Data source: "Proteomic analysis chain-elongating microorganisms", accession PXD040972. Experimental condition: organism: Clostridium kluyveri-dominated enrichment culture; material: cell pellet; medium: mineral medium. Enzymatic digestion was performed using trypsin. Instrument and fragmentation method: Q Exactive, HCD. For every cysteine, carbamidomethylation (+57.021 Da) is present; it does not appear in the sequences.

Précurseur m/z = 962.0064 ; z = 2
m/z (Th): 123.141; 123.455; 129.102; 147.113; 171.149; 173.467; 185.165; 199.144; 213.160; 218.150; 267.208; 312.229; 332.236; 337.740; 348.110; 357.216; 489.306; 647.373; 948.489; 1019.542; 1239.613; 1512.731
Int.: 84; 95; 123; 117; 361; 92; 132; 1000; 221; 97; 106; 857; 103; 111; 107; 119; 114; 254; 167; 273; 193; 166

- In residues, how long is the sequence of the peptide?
  A total of 20 residues.

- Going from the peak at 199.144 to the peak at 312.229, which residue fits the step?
  A residue mass of 113.084, that of leucine or isoleucine (L/I), matches the observed gap of 113.085.

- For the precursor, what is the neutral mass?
  By the relation M = (m/z − 1.00728) × 2, M is 1921.998 Da.

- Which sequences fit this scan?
  VVLVSGEGYADSVSASALAK
Posterior probability: 0.99

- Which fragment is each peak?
  199.144 (b2) | 312.229 (b3) | 171.149 (a2) | 1019.542 (y11) | 647.373 (y7) | 213.160 (internal VL) | 1239.613 (y13) | 948.489 (y10) | 1512.731 (y16) | 185.165 (internal VL-CO) | 129.102 (y1-H2O) | 357.216 (internal LVSG) | 147.113 (y1) | 489.306 (y5) | 218.150 (y2)

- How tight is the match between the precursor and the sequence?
  Using the theoretical m/z of 962.0071, one obtains an error of -0.7 ppm.

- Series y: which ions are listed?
  y1, y2, y5, y7, y10, y11, y13 and y16.